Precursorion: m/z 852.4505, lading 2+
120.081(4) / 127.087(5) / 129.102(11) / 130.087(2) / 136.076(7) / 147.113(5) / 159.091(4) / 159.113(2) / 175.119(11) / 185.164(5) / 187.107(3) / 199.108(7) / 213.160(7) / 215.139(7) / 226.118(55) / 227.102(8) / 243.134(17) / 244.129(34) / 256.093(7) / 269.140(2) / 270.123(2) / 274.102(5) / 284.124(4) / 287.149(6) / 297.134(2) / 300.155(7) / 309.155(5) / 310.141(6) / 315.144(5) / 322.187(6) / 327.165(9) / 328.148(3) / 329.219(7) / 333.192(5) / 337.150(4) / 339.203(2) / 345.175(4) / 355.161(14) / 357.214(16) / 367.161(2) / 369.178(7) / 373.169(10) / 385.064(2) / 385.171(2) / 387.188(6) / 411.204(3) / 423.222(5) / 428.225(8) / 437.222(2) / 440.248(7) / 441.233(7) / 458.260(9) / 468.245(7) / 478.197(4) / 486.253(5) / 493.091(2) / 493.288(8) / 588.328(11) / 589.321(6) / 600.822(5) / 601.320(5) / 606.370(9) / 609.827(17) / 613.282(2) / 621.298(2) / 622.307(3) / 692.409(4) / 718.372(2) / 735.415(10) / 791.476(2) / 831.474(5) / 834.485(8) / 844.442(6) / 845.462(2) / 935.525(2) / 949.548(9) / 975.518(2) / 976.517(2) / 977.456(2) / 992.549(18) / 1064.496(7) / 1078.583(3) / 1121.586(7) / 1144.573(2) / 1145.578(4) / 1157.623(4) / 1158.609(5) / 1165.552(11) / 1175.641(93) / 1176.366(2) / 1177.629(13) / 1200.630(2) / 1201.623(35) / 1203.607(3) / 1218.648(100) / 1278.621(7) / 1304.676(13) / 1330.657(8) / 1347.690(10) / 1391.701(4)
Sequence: GSVLEPEGTVEIK(carb)FR
Estimated confidence: 0.90
Other possibilities: none in contention
Mods: carbamylation on K13; Formula: C75H122N20O25; Monoisotopic mass: 1702.8890 Da; Share of listed intensity explained: 54%; From protein: Acetyl-CoA carboxylase 1 (ACACA, Q13085); Protein positions: 2115-2129; Observed mass: 1702.886 Da; Order not fixed by the main ion series: G1-V3
Explained peaks: 175.12 -> y1 | 322.19 -> y2 | 493.29 -> y3 | 606.37 -> y4 | 735.42 -> y5 | 834.49 -> y6 | 935.53 -> y7 | 992.55 -> y8 | 1121.59 -> y9 | 1218.65 -> y10 | 609.83 -> y10++ | 1347.69 -> y11 | 244.13 -> b3 | 357.21 -> b4 | 486.25 -> b5 | 975.52 -> y8-NH3 | 1200.63 -> y10-H2O | 1201.62 -> y10-NH3 | 600.82 -> y10-H2O++ | 601.32 -> y10-NH3++ | 1330.66 -> y11-NH3 | 226.12 -> b3-H2O | 339.20 -> b4-H2O | 468.25 -> b5-H2O | 329.22 -> a4 | 458.26 -> a5 | 159.11 -> internal SV-CO | 185.16 -> internal VL-CO | 187.11 -> internal SV | 199.11 -> internal EP-CO | 213.16 -> internal VL | 215.14 -> internal LE-CO | 227.10 -> internal EP | 243.13 -> internal LE | 284.12 -> internal PEG | 385.17 -> internal PEGT | 387.19 -> internal EGTV | 613.28 -> internal PEGTVE | 120.08 -> imm(F) | 976.52 -> y8-NH3 isotope

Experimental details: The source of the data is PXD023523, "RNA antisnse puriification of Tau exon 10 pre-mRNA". The analysed material came from Homo sapiens. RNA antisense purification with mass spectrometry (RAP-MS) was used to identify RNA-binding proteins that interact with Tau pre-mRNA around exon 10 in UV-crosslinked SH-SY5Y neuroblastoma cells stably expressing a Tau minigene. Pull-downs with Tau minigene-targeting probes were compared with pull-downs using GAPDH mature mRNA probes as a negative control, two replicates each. Experimental condition: strain: SH-SY5Y; material: cells; genotype: stably expressing Tau minigene; treatment: Tau minigene pre-mRNA probe pull-down; extract: RNA antisense purification after UV crosslinking. Enzyme: trypsin. The fragmentation method was HCD, and the measurements were made on Q Exactive HF.